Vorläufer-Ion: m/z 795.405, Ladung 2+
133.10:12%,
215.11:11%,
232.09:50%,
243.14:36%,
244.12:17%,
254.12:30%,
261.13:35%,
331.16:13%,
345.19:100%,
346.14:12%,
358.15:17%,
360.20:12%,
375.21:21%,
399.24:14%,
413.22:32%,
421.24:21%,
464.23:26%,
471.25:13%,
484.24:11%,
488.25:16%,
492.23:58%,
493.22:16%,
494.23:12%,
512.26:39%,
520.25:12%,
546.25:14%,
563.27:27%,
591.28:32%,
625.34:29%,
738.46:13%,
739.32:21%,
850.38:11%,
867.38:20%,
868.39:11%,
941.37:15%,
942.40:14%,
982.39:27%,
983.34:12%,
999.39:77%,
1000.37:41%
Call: AC[+57.0215]LFVPSIDVLNQN, 0.99
Formula: C70H112N18O22S | Calculated monoisotopic mass: 1588.7919 Da | Organism: Homo sapiens | Observed mass: 1588.795 Da
Fragment assignments:
133.10 y(1)
232.09 b(2)
243.14 y(2)-H2O
261.13 y(2)
345.19 b(3)
358.15 y(3)-NH3
375.21 y(3)
464.23 a(4)
471.25 y(4)-NH3
488.25 y(4)
492.23 b(4)
493.22 b(4) M+1
563.27 a(5)
591.28 b(5)
999.39 y(9)
1000.37 y(9) M+1

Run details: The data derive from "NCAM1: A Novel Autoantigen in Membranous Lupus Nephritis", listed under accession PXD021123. Biological source: Homo sapiens. Recorded for this sample: material: frozen kidney biopsy tissue; extract: IgG co-immunoprecipitation (protein G beads). Peptides were produced with trypsin as the protease. Acquisition: HCD on Orbitrap Fusion Lumos. MS2 resolution: low (0.5 m/z tolerance).